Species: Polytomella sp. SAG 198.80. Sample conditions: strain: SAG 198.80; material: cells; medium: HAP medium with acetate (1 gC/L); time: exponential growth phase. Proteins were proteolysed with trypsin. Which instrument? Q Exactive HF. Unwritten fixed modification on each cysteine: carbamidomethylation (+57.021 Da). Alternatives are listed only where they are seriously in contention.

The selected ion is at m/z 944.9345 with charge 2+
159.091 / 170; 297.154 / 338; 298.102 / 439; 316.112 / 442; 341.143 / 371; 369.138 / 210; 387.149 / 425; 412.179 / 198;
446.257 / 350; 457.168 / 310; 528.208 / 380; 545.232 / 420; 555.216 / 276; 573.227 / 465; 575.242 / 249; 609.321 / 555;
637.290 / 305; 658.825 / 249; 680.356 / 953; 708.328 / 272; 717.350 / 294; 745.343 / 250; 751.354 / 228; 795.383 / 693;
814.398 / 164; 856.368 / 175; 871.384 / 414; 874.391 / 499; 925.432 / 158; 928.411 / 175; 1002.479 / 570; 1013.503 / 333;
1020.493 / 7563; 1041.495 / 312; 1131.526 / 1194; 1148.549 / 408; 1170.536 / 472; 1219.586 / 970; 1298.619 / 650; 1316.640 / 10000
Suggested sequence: EADAWPAQPQDAYGLEK
Confidence in the match: confident, 99%
Modifications: none
Share of listed intensity explained: 87%
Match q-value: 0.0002
Protein: NAD-dependent epimerase/dehydratase domain-containing protein (PPAR00522_LOCUS17424, A0A7S0VEM3)
Location: 170-186
Order taken from the database: E1-D3, P9-Q10, G14-K17
Ion assignments: 159.091 imm W, 297.154 internal-PAQ, 298.102 b3-H2O, 316.112 b3, 341.143 internal-PQD, 369.138 b4-H2O, 387.149 b4, 412.179 internal-PQDA, 446.257 y4, 545.232 a5, 555.216 b5-H2O, 573.227 b5, 575.242 internal-PQDAY, 609.321 y5, 637.290 internal-PAQPQD, 658.825 y12²⁺, 680.356 y6, 795.383 y7, 1002.479 y9-H2O, 1020.493 y9, 1131.526 y10-NH3, 1148.549 y10, 1219.586 y11, 1298.619 y12-H2O, 1316.640 y12